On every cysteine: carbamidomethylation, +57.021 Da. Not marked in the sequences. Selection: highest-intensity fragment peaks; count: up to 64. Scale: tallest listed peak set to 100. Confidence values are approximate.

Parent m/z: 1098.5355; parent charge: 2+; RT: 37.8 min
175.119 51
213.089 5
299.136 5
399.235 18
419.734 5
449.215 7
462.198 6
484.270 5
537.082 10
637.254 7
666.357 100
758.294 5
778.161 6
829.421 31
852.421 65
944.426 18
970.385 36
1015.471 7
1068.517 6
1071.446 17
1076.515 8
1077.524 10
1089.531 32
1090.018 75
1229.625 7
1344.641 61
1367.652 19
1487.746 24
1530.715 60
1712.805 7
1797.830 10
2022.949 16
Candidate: RIEFGPEGELTDADTVYQR
Conf.: 0.90
Runners-up: none in contention
Theoretical neutral mass: 2195.0495 Da
Error: +3.2 ppm
Backbone bonds with an ion: 6 of 18
Source protein: DUF4292 domain-containing protein (MXAN_4668, Q1D3D9)
Location: 20-38
Measured neutral mass: 2195.056 Da
Annotated peaks: {"666.357": "y_5", "1090.018": "precursor-NH3^2", "852.421": "y_7", "1344.641": "b_12", "1530.715": "b_14", "175.119": "y_1", "1089.531": "precursor-H2O^2", "829.421": "b_7", "1367.652": "y_12", "399.235": "b_3", "2022.949": "y_18-NH3", "1797.830": "y_16", "449.215": "y_3-NH3", "1229.625": "b_11", "1712.805": "b_16-H2O"}

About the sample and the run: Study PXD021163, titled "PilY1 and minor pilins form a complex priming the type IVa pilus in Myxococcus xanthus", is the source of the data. The sample was prepared from Myxococcus xanthus DK 1622. Sample details: strain: DK1622 derivative. enzyme=trypsin. Which instrument? Q Exactive.